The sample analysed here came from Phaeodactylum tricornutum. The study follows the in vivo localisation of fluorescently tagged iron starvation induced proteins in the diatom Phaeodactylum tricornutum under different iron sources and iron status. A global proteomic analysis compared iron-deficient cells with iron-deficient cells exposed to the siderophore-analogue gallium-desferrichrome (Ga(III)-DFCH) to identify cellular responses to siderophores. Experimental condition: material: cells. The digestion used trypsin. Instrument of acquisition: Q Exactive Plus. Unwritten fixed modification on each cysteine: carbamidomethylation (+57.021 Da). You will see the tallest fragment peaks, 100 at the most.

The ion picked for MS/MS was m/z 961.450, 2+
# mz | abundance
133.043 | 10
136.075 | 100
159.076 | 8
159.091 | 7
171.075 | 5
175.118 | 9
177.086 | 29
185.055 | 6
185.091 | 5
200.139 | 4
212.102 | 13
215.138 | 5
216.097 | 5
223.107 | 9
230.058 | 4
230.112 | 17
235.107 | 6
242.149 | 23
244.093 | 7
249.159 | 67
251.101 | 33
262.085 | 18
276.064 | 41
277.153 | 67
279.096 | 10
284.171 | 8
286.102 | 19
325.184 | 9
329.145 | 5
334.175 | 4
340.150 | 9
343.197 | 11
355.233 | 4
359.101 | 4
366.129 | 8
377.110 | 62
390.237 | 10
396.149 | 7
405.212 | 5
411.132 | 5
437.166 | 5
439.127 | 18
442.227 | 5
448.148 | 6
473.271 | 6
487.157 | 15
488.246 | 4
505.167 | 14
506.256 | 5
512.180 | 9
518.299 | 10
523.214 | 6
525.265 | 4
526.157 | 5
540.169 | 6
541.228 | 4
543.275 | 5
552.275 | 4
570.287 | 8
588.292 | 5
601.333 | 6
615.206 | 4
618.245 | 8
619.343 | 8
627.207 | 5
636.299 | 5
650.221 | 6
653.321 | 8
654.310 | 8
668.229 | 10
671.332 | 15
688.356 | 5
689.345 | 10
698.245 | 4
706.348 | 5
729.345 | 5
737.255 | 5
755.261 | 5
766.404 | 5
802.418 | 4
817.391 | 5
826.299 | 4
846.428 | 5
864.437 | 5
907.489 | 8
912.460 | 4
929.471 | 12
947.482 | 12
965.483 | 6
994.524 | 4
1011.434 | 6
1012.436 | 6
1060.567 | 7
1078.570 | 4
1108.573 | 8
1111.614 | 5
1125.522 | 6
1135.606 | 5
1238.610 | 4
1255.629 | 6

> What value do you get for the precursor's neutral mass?
Taking the proton mass 1.00728 off the m/z and then multiplying by 2 gives 1920.885 Da.

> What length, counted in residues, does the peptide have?
Peptide length = 18 residues.

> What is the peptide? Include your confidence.
YIIQTSGTTLGATCDYSA
Certainty: secure

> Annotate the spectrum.
133.043 is imm C(cam); 136.075 is imm Y; 159.076 is y2-H2O; 177.086 is y2; 212.102 is int. GAT-H2O; 230.112 is int. GAT; 242.149 is int. LGA; 249.159 is a2; 277.153 is b2; 325.184 is int. IQT-H2O; 340.150 is y3; 343.197 is int. IQT; 355.233 is int. IIQ; 359.101 is int. TCD-H2O; 366.129 is int. DYS; 377.110 is int. TCD; 390.237 is b3; 437.166 is y4-H2O; 439.127 is int. CDY; 448.148 is int. ATCD; 518.299 is b4; 526.157 is int. CDYS; 601.333 is b5-H2O; 615.206 is y5; 619.343 is b5; 688.356 is b6-H2O; 689.345 is b6-NH3; 698.245 is y6-H2O; 826.299 is y8-H2O; 846.428 is b8-H2O; 864.437 is b8; 947.482 is b9-H2O; 965.483 is b9; 1060.567 is b10-H2O; 1078.570 is b10; 1135.606 is b11